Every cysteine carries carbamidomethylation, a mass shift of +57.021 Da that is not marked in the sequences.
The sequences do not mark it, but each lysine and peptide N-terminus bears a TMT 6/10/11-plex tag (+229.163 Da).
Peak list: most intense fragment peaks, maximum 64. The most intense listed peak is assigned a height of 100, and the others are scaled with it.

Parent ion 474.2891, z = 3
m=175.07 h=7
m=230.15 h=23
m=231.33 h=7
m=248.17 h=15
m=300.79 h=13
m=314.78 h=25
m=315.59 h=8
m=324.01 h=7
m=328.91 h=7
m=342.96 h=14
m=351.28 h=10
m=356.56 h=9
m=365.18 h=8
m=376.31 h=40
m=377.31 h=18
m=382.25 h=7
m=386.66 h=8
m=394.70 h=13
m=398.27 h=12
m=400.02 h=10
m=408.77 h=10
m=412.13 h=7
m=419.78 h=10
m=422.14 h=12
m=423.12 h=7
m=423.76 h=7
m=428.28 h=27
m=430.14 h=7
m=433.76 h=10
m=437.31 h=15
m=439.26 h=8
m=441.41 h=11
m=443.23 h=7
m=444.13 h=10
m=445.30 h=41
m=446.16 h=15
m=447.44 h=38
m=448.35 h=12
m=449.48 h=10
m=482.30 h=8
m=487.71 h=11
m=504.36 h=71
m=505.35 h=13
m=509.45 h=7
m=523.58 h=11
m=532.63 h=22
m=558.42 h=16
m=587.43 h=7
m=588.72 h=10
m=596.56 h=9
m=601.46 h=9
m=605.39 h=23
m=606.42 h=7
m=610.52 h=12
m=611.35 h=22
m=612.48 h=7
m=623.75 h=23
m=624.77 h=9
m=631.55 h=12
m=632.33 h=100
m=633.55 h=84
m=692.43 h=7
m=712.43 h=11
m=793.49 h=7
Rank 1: RIETSTGAK
Reliability: 99%
Theoretical neutral mass: 1419.8451 Da; Share of listed intensity explained: 31%; Cleavages seen: 6 of 8; Protein match: K Homology domain-containing protein (PECAL_2P25230, A0A8J2X0K0); Protein positions: 282-290; Observed mass: 1419.845 Da
Explained peaks:
376.31,y1+
447.44,y2+
504.36,y3+
605.39,y4+
692.43,y5+
793.49,y6+
314.78,b3++
365.18,b4++
408.77,b5++
487.71,b7++
523.58,b8++
587.43,y4-H2O+
482.30,b2-NH3+
611.35,b3-NH3+
448.35,y2+ M+1
505.35,y3+ M+1
606.42,y4+ M+1
612.48,b3-NH3+ M+1

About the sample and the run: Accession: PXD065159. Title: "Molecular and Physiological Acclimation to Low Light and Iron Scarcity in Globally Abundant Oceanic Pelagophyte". The sample under study is from Pelagomonas calceolata. Sample conditions: strain: CCMP1756; material: cells; medium: Aquil synthetic seawater; mixed conditions: iron replete, deplete and resupply at high and low light, day and night, plus pooled reference; fraction: 9. The digesting enzyme was trypsin. Instrument = LTQ Orbitrap Velos; fragmentation = CID. Fragment tolerance: 0.5 m/z.